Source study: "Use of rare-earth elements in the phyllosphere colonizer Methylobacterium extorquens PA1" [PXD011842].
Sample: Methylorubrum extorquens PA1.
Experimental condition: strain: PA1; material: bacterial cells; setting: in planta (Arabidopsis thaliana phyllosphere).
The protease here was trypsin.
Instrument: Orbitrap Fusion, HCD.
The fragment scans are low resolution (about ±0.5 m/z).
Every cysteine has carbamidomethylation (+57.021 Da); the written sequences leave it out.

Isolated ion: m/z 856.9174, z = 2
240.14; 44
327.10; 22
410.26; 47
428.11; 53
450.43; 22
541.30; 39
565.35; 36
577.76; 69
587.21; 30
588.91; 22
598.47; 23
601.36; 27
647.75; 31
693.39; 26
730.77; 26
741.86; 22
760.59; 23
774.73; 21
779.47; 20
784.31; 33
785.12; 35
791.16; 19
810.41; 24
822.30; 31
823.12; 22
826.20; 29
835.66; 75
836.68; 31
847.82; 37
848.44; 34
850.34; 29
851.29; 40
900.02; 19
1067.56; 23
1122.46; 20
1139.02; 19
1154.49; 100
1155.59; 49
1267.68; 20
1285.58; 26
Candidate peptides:
1. (carb)-TLSTISNEMKDFAGR	0.90
Formula: C71H117N21O26S | Calculated monoisotopic mass: 1711.8199 Da | Mass error: +0.2 ppm | Bonds covered: 8 of 14 | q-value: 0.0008 | Observed mass: 1711.820 Da | Stretches of unproven order: L2-T4, E8-M9, F12-R15
Peak annotations: 240.14: b2-18 | 327.10: b3-18 | 428.11: b4-18 | 450.43: y4 | 541.30: b5-18 | 565.35: y5 | 577.76: y10^2 | 693.39: y6 | 760.59: b7 | 785.12: y14^2 | 847.82: precursor-18^2 | 1067.56: y9 | 1154.49: y10 | 1155.59: y10 M+1 | 1267.68: y11